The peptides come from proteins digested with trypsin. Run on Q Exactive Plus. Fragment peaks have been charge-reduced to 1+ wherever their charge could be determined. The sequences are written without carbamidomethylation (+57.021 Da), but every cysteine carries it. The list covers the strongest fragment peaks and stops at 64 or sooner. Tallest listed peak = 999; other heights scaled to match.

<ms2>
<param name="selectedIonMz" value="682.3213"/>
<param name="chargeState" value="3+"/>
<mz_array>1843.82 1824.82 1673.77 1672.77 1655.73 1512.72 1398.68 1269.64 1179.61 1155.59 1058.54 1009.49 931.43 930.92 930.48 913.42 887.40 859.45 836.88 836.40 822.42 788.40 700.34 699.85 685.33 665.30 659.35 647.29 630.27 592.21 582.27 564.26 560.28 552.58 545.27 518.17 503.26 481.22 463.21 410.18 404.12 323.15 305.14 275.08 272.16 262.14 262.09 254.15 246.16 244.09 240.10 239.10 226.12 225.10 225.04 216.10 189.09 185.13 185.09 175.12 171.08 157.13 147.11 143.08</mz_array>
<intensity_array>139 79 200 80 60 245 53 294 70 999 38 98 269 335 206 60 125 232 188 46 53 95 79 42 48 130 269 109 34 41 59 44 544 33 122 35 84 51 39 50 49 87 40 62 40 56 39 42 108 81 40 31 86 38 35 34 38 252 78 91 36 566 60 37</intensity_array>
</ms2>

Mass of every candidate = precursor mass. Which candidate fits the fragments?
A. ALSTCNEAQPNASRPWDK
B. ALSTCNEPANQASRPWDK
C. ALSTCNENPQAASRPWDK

C fits best.

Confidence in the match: near certain
Ion assignments:
* 147.11 = y1
* 262.14 = y2
* 545.27 = y4
* 788.40 = y6
* 859.45 = y7
* 930.48 = y8
* 1058.54 = y9
* 1155.59 = y10
* 1269.64 = y11
* 1398.68 = y12
* 699.85 = y12²⁺
* 1512.72 = y13
* 1672.77 = y14
* 836.88 = y14²⁺
* 887.40 = y15²⁺
* 930.92 = y16²⁺
* 185.13 = b2
* 272.16 = b3
* 647.29 = b6
* 216.10 = y3-NH3²⁺
* 1655.73 = y14-NH3
* 1843.82 = y16-NH3
* 254.15 = b3-H2O
* 157.13 = a2
* 143.08 = internal AA
* 171.08 = internal ST-H2O
* 189.09 = internal ST
* 226.12 = internal PQ
* 244.09 = internal NE
* 262.09 = internal TC
* 275.08 = internal CN
* 404.12 = internal CNE
* 518.17 = internal CNEN